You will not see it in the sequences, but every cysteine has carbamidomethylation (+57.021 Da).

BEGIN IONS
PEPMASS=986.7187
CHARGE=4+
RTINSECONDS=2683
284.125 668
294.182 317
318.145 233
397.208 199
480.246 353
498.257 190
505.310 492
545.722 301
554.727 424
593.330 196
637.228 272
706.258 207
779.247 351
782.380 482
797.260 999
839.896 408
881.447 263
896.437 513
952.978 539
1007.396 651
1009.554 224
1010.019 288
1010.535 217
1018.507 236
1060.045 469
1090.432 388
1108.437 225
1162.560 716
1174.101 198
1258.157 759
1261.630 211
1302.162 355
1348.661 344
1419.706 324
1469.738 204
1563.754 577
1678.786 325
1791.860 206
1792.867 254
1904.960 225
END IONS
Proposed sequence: CPDYTCPITFSSPADITILLDGSASVGSHNFDTTKR (firm, 98%)
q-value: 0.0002; Measured neutral mass: 3942.846 Da
Peak labels: int. PAD = 284.125; int. PADI = 397.208; int. PADIT = 498.257; y4 = 505.310; b5 = 637.228; b6-18 = 779.247; y15^2+ = 782.380; b6 = 797.260; y16^2+ = 839.896; y7 = 881.447; y17^2+ = 896.437; y18^2+ = 952.978; b8 = 1007.396; y8 = 1018.507; y20^2+ = 1060.045; b9-18 = 1090.432; b9 = 1108.437; y10 = 1162.560; y22^2+ = 1174.101; y24^2+ = 1258.157; y11 = 1261.630; y12 = 1348.661; y13 = 1419.706; y15 = 1563.754; y16 = 1678.786; y17 = 1791.860; y17 M+1 = 1792.867; y18 = 1904.960

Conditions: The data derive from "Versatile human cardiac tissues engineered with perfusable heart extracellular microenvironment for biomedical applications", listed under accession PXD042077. The origin of the sample is Sus scrofa domesticus. Conditions of this sample: material: decellularized heart extracellular matrix hydrogel. The proteins underwent trypsin digestion. Tandem mass spectra were obtained on Q Exactive HF by means of HCD fragmentation.